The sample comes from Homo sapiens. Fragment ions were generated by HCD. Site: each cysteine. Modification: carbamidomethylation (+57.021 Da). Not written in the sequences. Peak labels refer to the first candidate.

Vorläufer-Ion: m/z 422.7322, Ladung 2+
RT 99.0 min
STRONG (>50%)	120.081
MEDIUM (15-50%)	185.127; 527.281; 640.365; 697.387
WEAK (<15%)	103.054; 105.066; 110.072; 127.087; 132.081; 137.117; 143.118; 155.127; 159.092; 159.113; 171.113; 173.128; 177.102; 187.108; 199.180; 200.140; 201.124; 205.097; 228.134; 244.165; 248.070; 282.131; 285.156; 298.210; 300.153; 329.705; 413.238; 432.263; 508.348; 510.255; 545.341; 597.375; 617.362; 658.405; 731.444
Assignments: 120.08 [imm F]; 143.12 [int GI-CO]; 171.11 [int GI]; 177.10 [a2]; 200.14 [int IN-CO]; 205.10 [b2]; 228.13 [int IN]; 285.16 [int GIN]; 300.15 [y3]; 413.24 [y4]; 510.26 [y5-NH3]; 527.28 [y5]; 640.37 [y6]; 697.39 [y7]
What it could be:
#1 FGINIPSP (95%)
Mods: none
Formula: C40H61N9O11
Monoisotopic mass: 843.4491 Da
Precursor error: +0.9 ppm
Protein match: E3 ubiquitin-protein ligase MSL2 (MSL2, Q9HCI7)
Location: 205-212
Precursor neutral mass: 843.450 Da
Order not shown by the fragments: P6-P8